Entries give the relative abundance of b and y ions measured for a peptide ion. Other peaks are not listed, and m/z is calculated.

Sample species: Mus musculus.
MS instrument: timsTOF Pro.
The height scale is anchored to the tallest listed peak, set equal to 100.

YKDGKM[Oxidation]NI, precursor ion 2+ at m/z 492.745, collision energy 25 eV
393.180:11 (y(3)+)
407.193:14 (b(3)+)
521.275:24 (y(4)+)
578.297:43 (y(5)+)
592.309:35 (b(5)+)
693.324:100 (y(6)+)
739.344:18 (b(6)+)
821.419:36 (y(7)+)
853.387:24 (b(7)+)

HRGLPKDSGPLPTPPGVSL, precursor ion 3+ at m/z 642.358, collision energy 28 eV
472.277:47 (y(5)+)
569.329:84 (y(6)+)
678.873:90 (b(13)++)
767.430:66 (y(8)+)
804.436:81 (b(16)++)
804.448:78 (b(7)+)
853.970:100 (b(17)++)
897.487:59 (b(18)++)

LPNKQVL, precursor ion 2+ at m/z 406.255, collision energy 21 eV
325.187:39 (b(3)+)
359.229:29 (y(3)+)
453.282:27 (b(4)+)
487.324:26 (y(4)+)
581.341:39 (b(5)+)
601.367:68 (y(5)+)
680.409:52 (b(6)+)
698.420:100 (y(6)+)

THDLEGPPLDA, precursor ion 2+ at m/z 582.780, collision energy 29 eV
415.219:39 (y(4)+)
467.225:24 (b(4)+)
512.271:61 (y(5)+)
569.293:52 (y(6)+)
596.267:78 (b(5)+)
653.289:100 (b(6)+)
750.342:48 (b(7)+)
847.394:33 (b(8)+)
960.479:72 (b(9)+)

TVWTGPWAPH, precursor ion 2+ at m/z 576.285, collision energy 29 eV
324.167:8 (y(3)+)
387.203:59 (b(3)+)
488.250:94 (b(4)+)
510.246:27 (y(4)+)
607.299:37 (y(5)+)
664.320:100 (y(6)+)
765.368:78 (y(7)+)
899.441:18 (b(8)+)
951.447:64 (y(8)+)

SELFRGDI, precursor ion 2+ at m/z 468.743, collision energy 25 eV
330.166:16 (b(3)+)
460.251:68 (y(4)+)
477.234:16 (b(4)+)
607.320:100 (y(5)+)
690.357:14 (b(6)+)
720.404:86 (y(6)+)
805.384:16 (b(7)+)

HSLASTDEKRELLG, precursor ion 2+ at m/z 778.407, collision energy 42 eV
338.182:88 (b(3)+)
409.219:51 (b(4)+)
496.251:62 (b(5)+)
587.351:100 (y(5)+)
597.299:67 (b(6)+)
712.326:63 (b(7)+)
715.446:83 (y(6)+)
841.369:22 (b(8)+)
844.489:33 (y(7)+)
959.516:44 (y(8)+)
969.464:40 (b(9)+)
1060.563:98 (y(9)+)

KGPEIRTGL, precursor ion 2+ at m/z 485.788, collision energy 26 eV
412.219:10 (b(4)+)
446.272:6 (y(4)+)
525.303:6 (b(5)+)
559.356:31 (y(5)+)
681.404:4 (b(6)+)
688.399:12 (y(6)+)
785.452:44 (y(7)+)
839.473:4 (b(8)+)
842.473:100 (y(8)+)

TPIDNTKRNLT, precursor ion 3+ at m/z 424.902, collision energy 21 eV
423.743:50 (y(7)++)
427.219:9 (b(4)+)
481.257:61 (y(8)++)
503.294:32 (y(4)+)
537.799:77 (y(9)++)
541.262:32 (b(5)+)
577.320:71 (b(10)++)
586.325:100 (y(10)++)
631.389:31 (y(5)+)
732.436:35 (y(6)+)
846.479:43 (y(7)+)
961.506:18 (y(8)+)

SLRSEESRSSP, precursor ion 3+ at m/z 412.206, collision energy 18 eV
331.659:32 (y(6)++)
351.674:37 (b(6)++)
357.224:21 (b(3)+)
444.257:23 (b(4)+)
446.236:52 (y(4)+)
516.757:54 (b(9)++)
517.747:97 (y(9)++)
533.268:32 (y(5)+)
560.273:100 (b(10)++)
573.299:6 (b(5)+)
574.289:46 (y(10)++)
662.310:45 (y(6)+)
702.342:37 (b(6)+)
791.353:4 (y(7)+)

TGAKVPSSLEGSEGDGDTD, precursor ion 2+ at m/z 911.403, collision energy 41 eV
350.119:49 (y(3)+)
358.208:40 (b(4)+)
407.141:33 (y(4)+)
457.277:41 (b(5)+)
579.189:57 (y(6)+)
641.362:32 (b(7)+)
708.232:54 (y(7)+)
728.394:34 (b(8)+)
795.264:40 (y(8)+)
841.478:19 (b(9)+)
852.285:100 (y(9)+)
970.520:20 (b(10)+)
981.328:52 (y(10)+)
1027.542:28 (b(11)+)

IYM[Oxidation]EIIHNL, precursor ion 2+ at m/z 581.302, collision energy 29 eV
383.204:76 (y(3)+)
424.190:35 (b(3)+)
496.288:54 (y(4)+)
553.233:27 (b(4)+)
609.372:68 (y(5)+)
666.317:18 (b(5)+)
738.414:51 (y(6)+)
779.401:11 (b(6)+)
885.450:100 (y(7)+)
916.460:26 (b(7)+)
1030.503:24 (b(8)+)
1048.513:49 (y(8)+)

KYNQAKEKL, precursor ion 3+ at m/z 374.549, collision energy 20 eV
358.719:24 (y(6)++)
389.239:41 (y(3)+)
406.208:27 (b(3)+)
415.740:25 (y(7)++)
431.725:24 (b(7)++)
495.772:19 (b(8)++)
497.272:100 (y(8)++)
517.334:32 (y(4)+)
534.267:6 (b(4)+)
588.372:40 (y(5)+)
605.304:11 (b(5)+)
716.430:31 (y(6)+)
733.399:13 (b(6)+)
830.473:15 (y(7)+)
862.442:21 (b(7)+)